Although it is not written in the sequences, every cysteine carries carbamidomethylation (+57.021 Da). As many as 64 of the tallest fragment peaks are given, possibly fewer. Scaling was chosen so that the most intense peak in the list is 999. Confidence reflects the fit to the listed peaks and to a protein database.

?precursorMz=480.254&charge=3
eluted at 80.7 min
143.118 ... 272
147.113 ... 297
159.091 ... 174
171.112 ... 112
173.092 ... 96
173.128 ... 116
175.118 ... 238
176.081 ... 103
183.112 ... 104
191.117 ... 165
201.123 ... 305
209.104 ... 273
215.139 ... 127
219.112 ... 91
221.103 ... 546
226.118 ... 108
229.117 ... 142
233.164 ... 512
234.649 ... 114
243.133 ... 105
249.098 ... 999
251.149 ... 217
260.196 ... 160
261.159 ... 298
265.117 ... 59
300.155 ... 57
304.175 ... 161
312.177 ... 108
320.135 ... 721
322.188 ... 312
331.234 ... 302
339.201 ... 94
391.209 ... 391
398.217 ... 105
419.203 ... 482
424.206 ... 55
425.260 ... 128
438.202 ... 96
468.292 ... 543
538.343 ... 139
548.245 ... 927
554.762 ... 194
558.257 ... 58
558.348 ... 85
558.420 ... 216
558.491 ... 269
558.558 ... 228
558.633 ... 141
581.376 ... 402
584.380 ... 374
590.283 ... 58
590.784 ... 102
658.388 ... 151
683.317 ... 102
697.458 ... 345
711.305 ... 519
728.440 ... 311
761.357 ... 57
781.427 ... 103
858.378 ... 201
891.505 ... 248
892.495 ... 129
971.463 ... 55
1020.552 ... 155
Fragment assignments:
147.113 → y1
260.196 → y2
331.234 → y3
468.292 → y4
234.649 → y4^2
581.376 → y5
728.440 → y6
891.505 → y7
1020.552 → y8
249.098 → b2
320.135 → b3
419.203 → b4
548.245 → b5
711.305 → b6
858.378 → b7
971.463 → b8
554.762 → b9^2
590.283 → b10^2
221.103 → a2
391.209 → a4
683.317 → a6
143.118 → internal-AV-28
171.112 → internal-AV
201.123 → internal-VE-28
209.104 → internal-HA
229.117 → internal-VE
233.164 → internal-FL-28
251.149 → internal-LH
261.159 → internal-FL
300.155 → internal-AVE
322.188 → internal-LHA
398.217 → internal-FLH
Top candidate: [Gln->pyro-Glu]-QHAVEYFLHAIK
Probability: 0.99
Close rivals: none
Elemental formula: C69H99N17O17; Monoisotopic mass: 1437.7405 Da; Intensity explained: 70%; Bonds covered: 10 of 11; Observed mass: 1437.740 Da; Order not fixed by the main ion series: Q1-H2

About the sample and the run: This sample is of Homo sapiens origin. The technique used to fragment the peptides was HCD.